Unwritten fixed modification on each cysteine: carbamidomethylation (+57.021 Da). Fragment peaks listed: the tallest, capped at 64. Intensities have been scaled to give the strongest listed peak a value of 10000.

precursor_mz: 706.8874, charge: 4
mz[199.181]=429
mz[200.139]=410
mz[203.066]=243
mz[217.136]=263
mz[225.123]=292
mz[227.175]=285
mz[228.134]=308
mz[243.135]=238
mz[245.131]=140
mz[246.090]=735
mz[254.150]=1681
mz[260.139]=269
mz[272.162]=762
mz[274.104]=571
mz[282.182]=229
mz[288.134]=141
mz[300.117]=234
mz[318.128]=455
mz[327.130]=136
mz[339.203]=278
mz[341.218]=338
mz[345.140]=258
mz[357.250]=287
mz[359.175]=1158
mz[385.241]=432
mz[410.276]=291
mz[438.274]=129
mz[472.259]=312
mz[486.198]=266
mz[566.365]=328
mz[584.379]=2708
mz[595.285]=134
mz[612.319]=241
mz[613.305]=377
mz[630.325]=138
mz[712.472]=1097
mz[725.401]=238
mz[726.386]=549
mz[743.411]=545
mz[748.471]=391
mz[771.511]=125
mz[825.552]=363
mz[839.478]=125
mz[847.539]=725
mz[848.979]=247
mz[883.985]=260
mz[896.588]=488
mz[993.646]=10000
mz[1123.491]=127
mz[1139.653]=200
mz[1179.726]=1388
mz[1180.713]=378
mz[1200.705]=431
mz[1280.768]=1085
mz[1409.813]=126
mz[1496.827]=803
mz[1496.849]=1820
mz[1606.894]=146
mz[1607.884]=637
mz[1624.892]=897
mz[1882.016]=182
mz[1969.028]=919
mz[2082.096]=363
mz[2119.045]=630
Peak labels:
  584.379 y5
  712.472 y6
  825.552 y7
  896.588 y8
  993.646 y9
  1179.726 y10
  1280.768 y11
  1409.813 y12
  1496.849 y13
  1624.892 y14
  883.985 y16++
  1882.016 y17
  1969.028 y18
  2082.096 y19
  272.162 b3
  385.241 b4
  630.325 b6
  743.411 b7
  1606.894 y14-H2O
  1607.884 y14-NH3
  254.150 b3-H2O
  612.319 b6-H2O
  613.305 b6-NH3
  725.401 b7-H2O
  726.386 b7-NH3
  839.478 b8-NH3
  357.250 a4
  199.181 internal II-CO
  200.139 internal NL-CO
  203.066 internal SD
  217.136 internal IM-CO
  227.175 internal II
  228.134 internal NL
  245.131 internal IM
  246.090 internal MN
  260.139 internal TW-CO
  274.104 internal SDA
  282.182 internal PAI
  288.134 internal TW
  300.117 internal SET-H2O
  318.128 internal SET
  327.130 internal QSE-H2O
  339.203 internal PQL
  341.218 internal NLL
  345.140 internal QSE
  359.175 internal IMN
  410.276 internal PAIK
  472.259 internal IIMN
Best candidate: GTIIMNLLSDAAQSETWPAIKPQLVK - very high
Elemental formula: C127H210N32O38S | Theoretical neutral mass: 2823.5205 Da | Mass error: +0.0 ppm | Intensity explained: 87% | Bonds covered: 17 of 25 | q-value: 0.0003 | Protein: Ketol-acid reductoisomerase, mitochondrial (BJF96_g7234, A0A2J8BXJ1) | Location: 145-170 | Protein's organism: Verticillium dahliae | Measured neutral mass: 2823.520 Da

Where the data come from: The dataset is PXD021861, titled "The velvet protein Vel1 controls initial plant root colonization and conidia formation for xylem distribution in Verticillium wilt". The analysed material came from Verticillium dahliae JR2. Sample details: strain: JR2; material: mycelium; medium: potato dextrose medium; time: 72 h growth; extract: GFP-Trap affinity pull-down. The enzyme used for digestion was trypsin. Run on Q Exactive HF. Processing: isotope clusters collapsed and converted to charge 1; other peaks left as measured.